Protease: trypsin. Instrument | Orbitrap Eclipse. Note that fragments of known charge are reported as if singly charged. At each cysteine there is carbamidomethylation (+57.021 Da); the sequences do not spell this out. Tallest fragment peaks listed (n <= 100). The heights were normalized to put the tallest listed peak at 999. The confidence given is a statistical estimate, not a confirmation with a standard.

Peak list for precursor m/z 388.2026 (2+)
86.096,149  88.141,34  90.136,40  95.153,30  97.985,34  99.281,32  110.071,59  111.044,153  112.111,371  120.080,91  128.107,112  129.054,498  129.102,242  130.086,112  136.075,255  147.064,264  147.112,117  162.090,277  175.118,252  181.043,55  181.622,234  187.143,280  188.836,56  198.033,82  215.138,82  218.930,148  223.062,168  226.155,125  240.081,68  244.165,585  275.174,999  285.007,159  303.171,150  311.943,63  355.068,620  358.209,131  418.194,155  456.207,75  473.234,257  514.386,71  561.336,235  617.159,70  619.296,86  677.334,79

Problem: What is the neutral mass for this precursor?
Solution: Applying (m/z − 1.00728) × 2 yields 774.391 Da.

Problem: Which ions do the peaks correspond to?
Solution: 147.112 -> y1 | 244.165 -> y2 | 358.209 -> y3 | 473.234 -> y4 | 303.171 -> b3 | 418.194 -> b4 | 129.102 -> y1-H2O | 130.086 -> y1-NH3 | 226.155 -> y2-H2O | 456.207 -> y4-NH3 | 275.174 -> a3

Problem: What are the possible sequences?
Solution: KSSDNPK
Match confidence: probable, 95%
Lower-ranked matches: none in contention

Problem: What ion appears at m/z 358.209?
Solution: Ion y3 is the peak at m/z 358.209: the last 3 residues (NPK), charge 1+.